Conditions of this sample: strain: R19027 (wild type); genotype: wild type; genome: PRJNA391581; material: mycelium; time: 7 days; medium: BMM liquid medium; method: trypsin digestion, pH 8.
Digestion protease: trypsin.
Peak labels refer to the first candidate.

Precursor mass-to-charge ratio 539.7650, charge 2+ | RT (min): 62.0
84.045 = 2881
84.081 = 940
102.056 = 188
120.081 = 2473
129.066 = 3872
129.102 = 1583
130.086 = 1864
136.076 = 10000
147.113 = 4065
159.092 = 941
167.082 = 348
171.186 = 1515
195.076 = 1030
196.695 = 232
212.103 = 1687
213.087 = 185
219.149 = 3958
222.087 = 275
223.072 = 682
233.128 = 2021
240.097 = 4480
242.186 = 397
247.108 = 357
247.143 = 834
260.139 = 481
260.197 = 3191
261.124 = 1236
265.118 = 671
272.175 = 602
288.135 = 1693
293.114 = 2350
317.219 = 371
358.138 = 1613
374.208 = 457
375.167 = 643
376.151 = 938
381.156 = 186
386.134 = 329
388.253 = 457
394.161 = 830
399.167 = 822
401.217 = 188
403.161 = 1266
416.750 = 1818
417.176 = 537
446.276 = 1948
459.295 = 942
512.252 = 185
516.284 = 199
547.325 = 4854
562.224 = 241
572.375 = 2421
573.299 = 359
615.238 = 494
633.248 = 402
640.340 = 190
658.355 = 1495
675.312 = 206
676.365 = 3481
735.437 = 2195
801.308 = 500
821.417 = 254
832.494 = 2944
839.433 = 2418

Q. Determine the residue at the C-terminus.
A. K = lysine.

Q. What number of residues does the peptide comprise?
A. 8 residues long.

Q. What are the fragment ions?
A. 147.113 (y1 +K); 260.197 (y2 +L); 446.276 (y3 +W); 547.325 (y4 +T); 676.365 (y5 +E); 839.433 (y6 +Y); 240.097 (b2 +[-17.0265]-QQ); 403.161 (b3 +Y); 633.248 (b5 +ET); 129.102 (y1-H2O); 130.086 (y1-NH3); 242.186 (y2-H2O); 658.355 (y5-H2O); 821.417 (y6-H2O); 222.087 (b2-H2O); 223.072 (b2-NH3); 386.134 (b3-NH3); 615.238 (b5-H2O); 84.045 (a1); 212.103 (a2); 375.167 (a3); 260.139 (int. TW-CO); 265.118 (int. YE-CO); 288.135 (int. TW); 293.114 (int. YE); 376.151 (int. YET-H2O); 394.161 (int. YET); 399.167 (int. ETW-H2O); 401.217 (int. TWL); 417.176 (int. ETW); 84.081 (K-NH3 immonium); 102.056 (E immonium); 136.076 (Y immonium); 159.092 (W immonium)

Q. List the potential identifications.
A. [-17.0265]-QQYETWLK (99%)
Further peaks fit a co-eluting peptide: FVPYLAAGLK/2 at m/z 539.82, with 247.143 (b2); 317.219 (y3); 388.253 (y4); 459.295 (y5); 572.375 (y6); 735.437 (y7); 832.494 (y8)